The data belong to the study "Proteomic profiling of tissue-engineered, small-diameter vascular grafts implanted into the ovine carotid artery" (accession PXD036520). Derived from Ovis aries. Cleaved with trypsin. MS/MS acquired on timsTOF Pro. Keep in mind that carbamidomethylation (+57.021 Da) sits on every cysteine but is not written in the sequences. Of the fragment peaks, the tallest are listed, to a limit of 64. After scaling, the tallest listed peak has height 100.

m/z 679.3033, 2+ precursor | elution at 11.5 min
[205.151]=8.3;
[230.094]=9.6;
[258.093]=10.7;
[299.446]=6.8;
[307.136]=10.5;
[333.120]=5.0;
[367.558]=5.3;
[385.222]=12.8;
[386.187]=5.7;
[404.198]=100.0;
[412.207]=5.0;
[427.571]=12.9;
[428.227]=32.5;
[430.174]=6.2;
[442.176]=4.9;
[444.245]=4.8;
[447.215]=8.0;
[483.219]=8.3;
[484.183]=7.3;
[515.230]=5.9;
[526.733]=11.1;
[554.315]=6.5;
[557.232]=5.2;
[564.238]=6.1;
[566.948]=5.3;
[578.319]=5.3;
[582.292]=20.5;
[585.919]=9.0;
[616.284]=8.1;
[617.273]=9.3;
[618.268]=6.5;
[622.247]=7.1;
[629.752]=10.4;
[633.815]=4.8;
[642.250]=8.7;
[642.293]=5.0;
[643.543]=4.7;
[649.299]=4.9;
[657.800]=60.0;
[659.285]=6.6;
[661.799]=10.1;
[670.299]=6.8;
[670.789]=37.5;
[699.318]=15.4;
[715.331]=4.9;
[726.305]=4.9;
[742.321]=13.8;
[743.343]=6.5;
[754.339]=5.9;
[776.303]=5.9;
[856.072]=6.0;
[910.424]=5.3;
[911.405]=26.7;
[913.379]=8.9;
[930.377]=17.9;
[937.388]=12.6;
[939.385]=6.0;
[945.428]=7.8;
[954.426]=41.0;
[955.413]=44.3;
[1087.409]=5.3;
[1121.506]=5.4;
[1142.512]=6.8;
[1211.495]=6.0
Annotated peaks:
y3-18	386.187
y3	404.198
b3	428.227
b5	582.292
y5	616.284
prec-18^2+	670.299
prec-17^2+	670.789
b6	742.321
y6	776.303
y8	930.377
b8-17	937.388
b8	954.426
b10	1211.495
Hits:
1) [Carbamyl]-RVEPGCPDPCK (prob. 0.55)
Precursor neutral mass: 1356.592 Da